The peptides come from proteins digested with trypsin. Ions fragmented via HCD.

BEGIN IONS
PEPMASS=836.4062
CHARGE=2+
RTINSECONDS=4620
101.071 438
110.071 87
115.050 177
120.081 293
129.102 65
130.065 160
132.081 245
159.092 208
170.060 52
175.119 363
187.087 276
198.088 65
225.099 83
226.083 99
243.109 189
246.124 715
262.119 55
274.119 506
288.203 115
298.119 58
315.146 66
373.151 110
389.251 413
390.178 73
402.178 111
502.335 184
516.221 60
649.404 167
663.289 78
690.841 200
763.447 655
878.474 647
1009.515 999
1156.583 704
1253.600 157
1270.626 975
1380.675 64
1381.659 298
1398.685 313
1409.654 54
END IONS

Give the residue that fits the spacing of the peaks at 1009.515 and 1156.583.
Gap of 147.068 observed, consistent with residue mass 147.068 for phenylalanine (F).

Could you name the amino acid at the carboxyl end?
R (arginine).

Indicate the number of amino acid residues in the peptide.
A total of 13 residues.

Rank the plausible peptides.
* SWQNFMDNFITIR	very strong

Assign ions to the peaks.
imm(Q) = 101.071, imm(F) = 120.081, imm(W) = 159.092, y1 = 175.119, int(QN) = 243.109, a2 = 246.124, int(NF) = 262.119, b2 = 274.119, y2 = 288.203, int(WQ) = 315.146, y3 = 389.251, int(QNF) = 390.178, b3 = 402.178, y4 = 502.335, b4 = 516.221, y5 = 649.404, b5 = 663.289, y11-H2O++ = 690.841, y6 = 763.447, y7 = 878.474, y8 = 1009.515, y9 = 1156.583, y10-NH3 = 1253.600, y10 = 1270.626, y11-H2O = 1380.675, y11-NH3 = 1381.659, y11 = 1398.685

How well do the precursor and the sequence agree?
Calculation gives m/z 836.4010, hence an error of +6.2 ppm.

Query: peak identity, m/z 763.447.
m/z 763.447 is labelled y6, which refers to the last 6 residues (NFITIR), charge 1+.

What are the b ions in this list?
b2, b3, b4 and b5.

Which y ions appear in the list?
y1, y2, y3, y4, y5, y6, y7, y8, y9, y10 and y11.